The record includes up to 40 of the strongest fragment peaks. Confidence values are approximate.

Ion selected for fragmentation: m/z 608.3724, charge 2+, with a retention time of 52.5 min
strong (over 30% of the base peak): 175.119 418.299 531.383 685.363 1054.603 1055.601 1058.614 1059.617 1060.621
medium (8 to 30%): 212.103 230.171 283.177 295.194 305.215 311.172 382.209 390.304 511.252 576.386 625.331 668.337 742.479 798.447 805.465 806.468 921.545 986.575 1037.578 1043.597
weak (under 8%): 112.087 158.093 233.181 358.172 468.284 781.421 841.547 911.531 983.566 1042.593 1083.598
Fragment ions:
m/z 175.119: y1 +R
m/z 685.363: y7
m/z 798.447: y8 +I
m/z 418.299: b1 +(tmtpro)-I
m/z 531.383: b2 +I
m/z 742.479: b5 +PGG
m/z 841.547: b6 +V
m/z 158.093: y1-17
m/z 358.172: y3-17
m/z 668.337: y7-17
m/z 781.421: y8-17
m/z 390.304: a1
m/z 212.103: internal-PGG
m/z 311.172: internal-PGGV
m/z 382.209: internal-PGGVA
m/z 511.252: internal-PGGVAE
m/z 112.087: imm(R-17)
m/z 305.215: tag ion
Rank 1: (tmtpro)-IIPGGVAER - 95%
Mods: a TMTpro tag on the N-terminus
Molecular formula: C48[13C]7H95N13[15N]2O15
Calculated mass: 1214.7308 Da
Error: -0.4 ppm
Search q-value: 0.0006
Protein match: Protein lin-7 homolog A (LIN7A, O14910)
Location: 137-145
Species: Homo sapiens
Order taken from the database: P3-G5, A7-E8

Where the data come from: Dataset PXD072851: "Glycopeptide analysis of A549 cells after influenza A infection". Conditions of this sample: organism: Homo sapiens; influenza A virus; strain: A549; material: cells; fraction: F14. enzyme=trypsin. Fragmentation type: HCD.